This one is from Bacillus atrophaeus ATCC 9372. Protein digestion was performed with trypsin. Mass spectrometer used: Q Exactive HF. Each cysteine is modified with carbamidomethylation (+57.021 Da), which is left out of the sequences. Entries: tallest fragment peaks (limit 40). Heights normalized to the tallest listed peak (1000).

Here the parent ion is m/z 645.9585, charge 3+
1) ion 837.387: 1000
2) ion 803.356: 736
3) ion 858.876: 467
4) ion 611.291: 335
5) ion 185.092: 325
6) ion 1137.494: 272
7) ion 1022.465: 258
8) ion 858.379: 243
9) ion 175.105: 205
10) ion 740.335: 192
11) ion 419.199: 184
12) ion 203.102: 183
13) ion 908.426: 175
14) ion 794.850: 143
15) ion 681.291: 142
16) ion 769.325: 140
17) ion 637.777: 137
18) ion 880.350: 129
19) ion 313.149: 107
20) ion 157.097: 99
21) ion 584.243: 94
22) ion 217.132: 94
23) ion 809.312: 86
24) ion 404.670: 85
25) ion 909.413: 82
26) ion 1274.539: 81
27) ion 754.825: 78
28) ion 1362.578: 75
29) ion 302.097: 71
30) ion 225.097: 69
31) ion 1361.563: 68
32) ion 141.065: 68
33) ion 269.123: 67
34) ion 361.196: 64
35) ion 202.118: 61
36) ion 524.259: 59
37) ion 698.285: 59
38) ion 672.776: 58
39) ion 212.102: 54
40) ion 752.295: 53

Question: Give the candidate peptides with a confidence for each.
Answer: TTQPFSHDNAPESYWR 99%

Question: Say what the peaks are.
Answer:
- 361.196: y2+
- 524.259: y3+
- 611.291: y4+
- 740.335: y5+
- 837.387: y6+
- 419.199: y6++
- 908.426: y7+
- 1022.465: y8+
- 1137.494: y9+
- 1274.539: y10+
- 637.777: y10++
- 1361.563: y11+
- 681.291: y11++
- 754.825: y12++
- 803.356: y13++
- 203.102: b2+
- 672.776: y11-NH3++
- 794.850: y13-NH3++
- 858.379: y14-H2O++
- 858.876: y14-NH3++
- 185.092: b2-H2O+
- 313.149: b3-H2O+
- 698.285: b13-NH3++
- 175.105: a2+
- 225.097: int(SH)
- 584.243: int(PFSHD)
- 1362.578: y11+ isotope